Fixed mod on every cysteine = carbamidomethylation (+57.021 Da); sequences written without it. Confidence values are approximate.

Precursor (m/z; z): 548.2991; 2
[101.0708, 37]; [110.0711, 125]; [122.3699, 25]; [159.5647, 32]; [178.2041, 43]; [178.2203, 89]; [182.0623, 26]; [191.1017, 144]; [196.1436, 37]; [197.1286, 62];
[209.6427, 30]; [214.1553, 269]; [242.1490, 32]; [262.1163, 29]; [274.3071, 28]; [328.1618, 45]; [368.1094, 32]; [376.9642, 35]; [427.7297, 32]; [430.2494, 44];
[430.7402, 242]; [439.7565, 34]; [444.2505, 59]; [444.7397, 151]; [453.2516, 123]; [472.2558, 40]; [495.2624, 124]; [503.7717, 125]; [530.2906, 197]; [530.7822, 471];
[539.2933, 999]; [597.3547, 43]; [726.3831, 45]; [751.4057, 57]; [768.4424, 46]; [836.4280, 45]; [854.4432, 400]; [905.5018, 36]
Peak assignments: a1 = 101.0708, imm H = 110.0711, y2 = 191.1017, a2 = 214.1553, b2 = 242.1490, y3 = 328.1618, y7²⁺ = 427.7297, b7-H2O²⁺ = 444.2505, b7-NH3²⁺ = 444.7397, b7²⁺ = 453.2516, b8-NH3²⁺ = 495.2624, b8²⁺ = 503.7717, prec-H2O²⁺ = 539.2933, y5 = 597.3547, y6 = 726.3831, b6-NH3 = 751.4057, b6 = 768.4424, y7-H2O = 836.4280, y7 = 854.4432, b7 = 905.5018
First choice: QIQERLHTA
Match probability: 0.99
Alternatives: none close
Explained intensity: 66%
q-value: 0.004

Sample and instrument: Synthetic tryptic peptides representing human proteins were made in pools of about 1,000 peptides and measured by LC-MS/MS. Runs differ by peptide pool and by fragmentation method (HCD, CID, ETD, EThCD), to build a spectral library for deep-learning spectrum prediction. Sample conditions: run type: standard; material: synthetic tryptic peptide pool. MS instrument: Orbitrap Fusion ETD | fragmentation: HCD. These are synthetic peptides, not a digest.